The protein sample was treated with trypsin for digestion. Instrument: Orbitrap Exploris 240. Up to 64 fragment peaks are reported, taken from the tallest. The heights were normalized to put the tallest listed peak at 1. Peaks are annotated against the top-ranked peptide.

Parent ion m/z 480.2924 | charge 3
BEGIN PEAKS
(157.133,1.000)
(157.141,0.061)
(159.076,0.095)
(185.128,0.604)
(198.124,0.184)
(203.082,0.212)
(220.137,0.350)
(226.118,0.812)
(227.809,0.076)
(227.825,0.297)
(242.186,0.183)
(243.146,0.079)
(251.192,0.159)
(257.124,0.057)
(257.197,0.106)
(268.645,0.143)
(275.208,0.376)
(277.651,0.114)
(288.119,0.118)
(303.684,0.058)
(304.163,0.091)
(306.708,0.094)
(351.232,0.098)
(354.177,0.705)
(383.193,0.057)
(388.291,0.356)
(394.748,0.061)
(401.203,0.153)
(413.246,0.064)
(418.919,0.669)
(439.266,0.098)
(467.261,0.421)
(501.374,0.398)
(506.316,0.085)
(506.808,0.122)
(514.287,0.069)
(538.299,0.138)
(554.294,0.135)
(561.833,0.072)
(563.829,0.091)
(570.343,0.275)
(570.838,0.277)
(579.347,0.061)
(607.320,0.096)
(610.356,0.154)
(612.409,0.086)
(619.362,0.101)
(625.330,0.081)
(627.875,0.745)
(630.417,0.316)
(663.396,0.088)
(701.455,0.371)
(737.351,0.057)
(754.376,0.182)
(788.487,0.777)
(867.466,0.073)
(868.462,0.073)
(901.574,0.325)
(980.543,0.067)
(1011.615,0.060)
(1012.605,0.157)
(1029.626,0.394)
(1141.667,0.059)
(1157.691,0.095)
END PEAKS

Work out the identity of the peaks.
{"157.13": "a2", "159.08": "internal SA", "185.13": "b2", "198.12": "internal PQ-28", "226.12": "internal PQ", "242.19": "internal LK", "251.19": "y4(2+)", "257.12": "internal QQ", "257.20": "y2-18", "275.21": "y2", "288.12": "internal SAE", "306.71": "y5-18(2+)", "351.23": "y6(2+)", "354.18": "internal PQQ", "388.29": "y3", "394.75": "y7(2+)", "401.20": "internal ISAE", "418.92": "y11(3+)", "467.26": "internal PQQI", "501.37": "y4", "506.32": "y9-18(2+)", "506.81": "y9-17(2+)", "538.30": "b5", "554.29": "internal PQQIS", "570.34": "y10-18(2+)", "570.84": "y10-17(2+)", "579.35": "y10(2+)", "612.41": "y5-18", "619.36": "y11-17(2+)", "625.33": "internal PQQISA", "627.88": "y11(2+)", "630.42": "y5", "663.40": "y12(2+)", "701.46": "y6", "788.49": "y7", "901.57": "y8", "1011.62": "y9-18", "1012.61": "y9-17", "1029.63": "y9", "1157.69": "y10"}

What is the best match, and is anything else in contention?
* LAPQQISAEILKK (very high)